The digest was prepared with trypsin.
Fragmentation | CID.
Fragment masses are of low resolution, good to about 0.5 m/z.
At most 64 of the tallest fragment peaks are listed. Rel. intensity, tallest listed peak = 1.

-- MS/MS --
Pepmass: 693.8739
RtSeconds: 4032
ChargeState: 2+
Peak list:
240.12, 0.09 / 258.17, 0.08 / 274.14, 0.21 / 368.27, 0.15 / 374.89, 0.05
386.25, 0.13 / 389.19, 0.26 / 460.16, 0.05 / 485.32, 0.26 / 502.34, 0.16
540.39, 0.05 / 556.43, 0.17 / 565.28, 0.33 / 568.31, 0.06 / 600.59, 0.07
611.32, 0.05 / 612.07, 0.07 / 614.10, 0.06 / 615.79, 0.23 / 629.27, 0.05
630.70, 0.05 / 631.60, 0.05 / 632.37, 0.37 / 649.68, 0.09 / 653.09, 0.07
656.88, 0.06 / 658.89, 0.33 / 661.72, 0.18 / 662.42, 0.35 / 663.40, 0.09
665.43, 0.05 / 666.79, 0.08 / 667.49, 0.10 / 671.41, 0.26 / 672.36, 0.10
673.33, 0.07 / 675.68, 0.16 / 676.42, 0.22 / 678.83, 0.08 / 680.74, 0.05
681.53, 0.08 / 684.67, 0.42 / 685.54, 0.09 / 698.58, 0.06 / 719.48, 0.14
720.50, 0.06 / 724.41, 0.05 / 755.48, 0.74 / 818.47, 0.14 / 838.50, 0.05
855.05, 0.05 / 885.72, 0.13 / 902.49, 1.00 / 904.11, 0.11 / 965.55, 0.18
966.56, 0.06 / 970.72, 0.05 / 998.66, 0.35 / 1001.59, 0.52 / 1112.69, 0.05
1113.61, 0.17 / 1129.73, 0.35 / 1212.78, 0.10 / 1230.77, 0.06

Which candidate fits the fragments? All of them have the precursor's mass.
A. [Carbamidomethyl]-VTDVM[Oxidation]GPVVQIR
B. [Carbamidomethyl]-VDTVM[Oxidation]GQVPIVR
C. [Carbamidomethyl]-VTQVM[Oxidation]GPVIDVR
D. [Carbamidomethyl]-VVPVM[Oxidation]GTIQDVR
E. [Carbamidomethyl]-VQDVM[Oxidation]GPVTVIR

Answer: C, [Carbamidomethyl]-VTQVM[Oxidation]GPVIDVR.

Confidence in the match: 90%
Fragment ions:
- b(2)-H2O, 240.12
- b(2), 258.17
- y(2), 274.14
- b(3)-H2O, 368.27
- b(3), 386.25
- y(3), 389.19
- b(4), 485.32
- y(4), 502.34
- y(10)-H2O^2, 556.43
- y(10)^2, 565.28
- y(11)^2, 615.79
- b(5), 632.37
- b(6)-H2O, 671.41
- y(6)-NH3, 681.53
- precursor-H2O^2, 684.67
- y(6), 698.58
- y(7), 755.48
- y(8), 902.49
- b(9), 998.66
- y(9), 1001.59
- y(10)-NH3, 1112.69
- b(10), 1113.61
- y(10), 1129.73
- b(11), 1212.78
- y(11), 1230.77